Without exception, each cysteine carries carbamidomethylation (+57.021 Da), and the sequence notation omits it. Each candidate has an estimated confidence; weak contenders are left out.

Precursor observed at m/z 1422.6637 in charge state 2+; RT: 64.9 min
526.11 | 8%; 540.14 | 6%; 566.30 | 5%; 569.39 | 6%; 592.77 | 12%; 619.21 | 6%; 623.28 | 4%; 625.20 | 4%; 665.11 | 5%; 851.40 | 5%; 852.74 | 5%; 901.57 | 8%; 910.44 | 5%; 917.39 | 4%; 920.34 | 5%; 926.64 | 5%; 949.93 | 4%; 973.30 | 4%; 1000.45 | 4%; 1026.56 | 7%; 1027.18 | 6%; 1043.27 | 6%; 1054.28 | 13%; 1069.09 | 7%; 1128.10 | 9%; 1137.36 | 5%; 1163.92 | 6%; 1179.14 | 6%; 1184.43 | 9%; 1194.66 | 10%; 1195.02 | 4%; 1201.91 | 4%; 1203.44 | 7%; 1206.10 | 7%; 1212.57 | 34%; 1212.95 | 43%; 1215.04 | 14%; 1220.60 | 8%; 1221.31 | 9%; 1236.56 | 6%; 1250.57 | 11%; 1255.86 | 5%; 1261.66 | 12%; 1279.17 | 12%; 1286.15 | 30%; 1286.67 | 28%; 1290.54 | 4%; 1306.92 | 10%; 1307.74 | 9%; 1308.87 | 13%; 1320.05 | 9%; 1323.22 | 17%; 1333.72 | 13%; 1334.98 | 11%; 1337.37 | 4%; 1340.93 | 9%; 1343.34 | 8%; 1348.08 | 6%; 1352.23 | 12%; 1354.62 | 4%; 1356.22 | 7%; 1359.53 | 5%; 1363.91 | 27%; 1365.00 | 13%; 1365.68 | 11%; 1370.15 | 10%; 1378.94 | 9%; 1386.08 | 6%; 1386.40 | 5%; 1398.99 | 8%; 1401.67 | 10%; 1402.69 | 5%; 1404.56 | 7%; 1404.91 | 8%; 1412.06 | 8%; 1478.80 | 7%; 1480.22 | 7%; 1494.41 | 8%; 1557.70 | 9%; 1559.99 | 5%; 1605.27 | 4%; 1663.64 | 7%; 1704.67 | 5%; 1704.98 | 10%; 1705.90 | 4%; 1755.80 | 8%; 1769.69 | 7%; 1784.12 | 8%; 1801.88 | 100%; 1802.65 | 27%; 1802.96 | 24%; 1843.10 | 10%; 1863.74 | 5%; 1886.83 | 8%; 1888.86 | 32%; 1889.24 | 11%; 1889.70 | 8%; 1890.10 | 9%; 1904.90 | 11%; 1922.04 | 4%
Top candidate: SSVFPTSSYSPPEDSLSQDITDTVER (0.90)
Elemental formula: C121H186N30O49; Precursor mass error: +5.0 ppm; Bonds covered: 7 of 25; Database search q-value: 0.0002
Assigned peaks: y12 1363.91, y13 1478.80, y15 1704.98, y16 1801.88, y16^2+ 901.57, y17 1888.86, y22^2+ 1212.95, y23^2+ 1286.15, y16-H2O 1784.12, y12 M+1 1365.00, y15 M+1 1705.90

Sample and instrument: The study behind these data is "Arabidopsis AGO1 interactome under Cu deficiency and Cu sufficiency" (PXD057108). Origin (species): Arabidopsis thaliana. Sample details: strain: Col-0; material: seedlings; time: 12 days growth; extract: Strep-Tactin affinity purification of TST-AGO1 complexes. Protease: trypsin. Instrument: Orbitrap Fusion, CID. The fragment scans are low resolution (about ±0.5 m/z).